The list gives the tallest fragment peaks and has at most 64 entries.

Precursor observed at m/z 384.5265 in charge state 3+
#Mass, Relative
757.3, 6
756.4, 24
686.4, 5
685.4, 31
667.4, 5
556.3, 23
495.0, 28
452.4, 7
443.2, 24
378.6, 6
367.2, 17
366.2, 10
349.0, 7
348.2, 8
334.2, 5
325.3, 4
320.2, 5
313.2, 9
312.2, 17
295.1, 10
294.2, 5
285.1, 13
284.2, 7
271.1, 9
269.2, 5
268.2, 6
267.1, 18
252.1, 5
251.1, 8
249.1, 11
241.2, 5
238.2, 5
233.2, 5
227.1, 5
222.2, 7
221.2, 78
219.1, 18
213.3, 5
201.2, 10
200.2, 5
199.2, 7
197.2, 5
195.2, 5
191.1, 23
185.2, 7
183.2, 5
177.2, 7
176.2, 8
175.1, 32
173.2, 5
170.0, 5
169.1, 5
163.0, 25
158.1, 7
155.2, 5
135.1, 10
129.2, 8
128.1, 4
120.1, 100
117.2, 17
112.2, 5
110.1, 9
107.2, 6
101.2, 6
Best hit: TFFAELMHR [99%]
Mods: none; Calculated monoisotopic mass: 1150.5593 Da; Matched intensity: 49%; Bond coverage: 7 of 8; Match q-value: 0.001; Measured neutral mass: 1150.558 Da; Residues whose order the peaks leave open: T1-F2
Interpreted peaks: y1 at 175.1 | y2 at 312.2 | y3 at 443.2 | y4 at 556.3 | y5 at 685.4 | y6 at 756.4 | y7 2+ at 452.4 | b2 at 249.1 | y1-NH3 at 158.1 | y2-H2O at 294.2 | y2-NH3 at 295.1 | a2 at 221.2 | H immonium at 110.1 | F immonium at 120.1 | y5 13C at 686.4 | y6 13C at 757.3

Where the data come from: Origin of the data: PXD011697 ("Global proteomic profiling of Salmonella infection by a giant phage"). Conditions of this sample: organism: Salmonella enterica serovar Typhimurium; material: cells; medium: M9CA medium with glucose. Protease: trypsin. What were the spectra measured on? Orbitrap Fusion Lumos. Fragment masses are of low resolution, good to about 0.5 m/z.